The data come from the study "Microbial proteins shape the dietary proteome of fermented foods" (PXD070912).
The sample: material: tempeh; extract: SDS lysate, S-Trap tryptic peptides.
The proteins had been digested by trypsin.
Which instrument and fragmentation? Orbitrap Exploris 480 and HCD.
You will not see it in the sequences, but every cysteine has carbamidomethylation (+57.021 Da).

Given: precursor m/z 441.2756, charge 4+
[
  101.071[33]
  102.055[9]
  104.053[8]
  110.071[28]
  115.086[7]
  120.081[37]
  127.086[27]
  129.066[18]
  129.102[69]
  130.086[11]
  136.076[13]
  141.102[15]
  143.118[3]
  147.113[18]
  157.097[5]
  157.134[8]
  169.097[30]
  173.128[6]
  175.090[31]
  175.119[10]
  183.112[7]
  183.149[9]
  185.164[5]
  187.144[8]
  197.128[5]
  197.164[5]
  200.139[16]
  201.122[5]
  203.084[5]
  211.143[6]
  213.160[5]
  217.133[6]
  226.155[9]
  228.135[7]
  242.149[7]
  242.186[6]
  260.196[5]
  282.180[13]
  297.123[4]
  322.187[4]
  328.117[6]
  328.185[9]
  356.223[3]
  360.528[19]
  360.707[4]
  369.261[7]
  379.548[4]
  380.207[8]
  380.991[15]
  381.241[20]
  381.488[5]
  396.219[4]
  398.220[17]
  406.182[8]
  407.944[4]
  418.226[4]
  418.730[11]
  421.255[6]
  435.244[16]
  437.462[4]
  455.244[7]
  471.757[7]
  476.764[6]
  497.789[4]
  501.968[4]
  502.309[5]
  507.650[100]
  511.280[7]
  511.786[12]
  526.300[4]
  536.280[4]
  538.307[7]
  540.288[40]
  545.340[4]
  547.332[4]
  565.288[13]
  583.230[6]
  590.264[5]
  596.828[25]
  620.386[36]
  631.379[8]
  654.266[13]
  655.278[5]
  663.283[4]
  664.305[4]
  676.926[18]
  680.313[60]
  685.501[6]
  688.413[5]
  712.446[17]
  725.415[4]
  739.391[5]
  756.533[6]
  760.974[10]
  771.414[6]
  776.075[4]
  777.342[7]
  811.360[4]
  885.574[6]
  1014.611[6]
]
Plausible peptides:
1. GAIPALPKEEAALKLIK - 0.99
Mods: none; Formula: C82H144N20O22; Theoretical neutral mass: 1761.0764 Da; Precursor mass error: -1.8 ppm; Share of listed intensity explained: 34%; Backbone bonds with an ion: 11 of 16; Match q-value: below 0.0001
Annotation: {"a2": 101.071, "E immonium": 102.055, "b2": 129.066, "y1-H2O": 129.102, "y1-NH3": 130.086, "y1": 147.113, "y3^2": 187.144, "b3": 242.149, "y2-H2O": 242.186, "y2": 260.196, "int AIP": 282.180, "y14^4": 380.991, "y14^4+i": 381.241, "y14^3": 507.650, "y15^3": 545.340, "y12^2": 676.926, "y6": 685.501, "y13^2": 712.446, "y7": 756.533, "y14^2": 760.974, "y8": 885.574, "y9": 1014.611}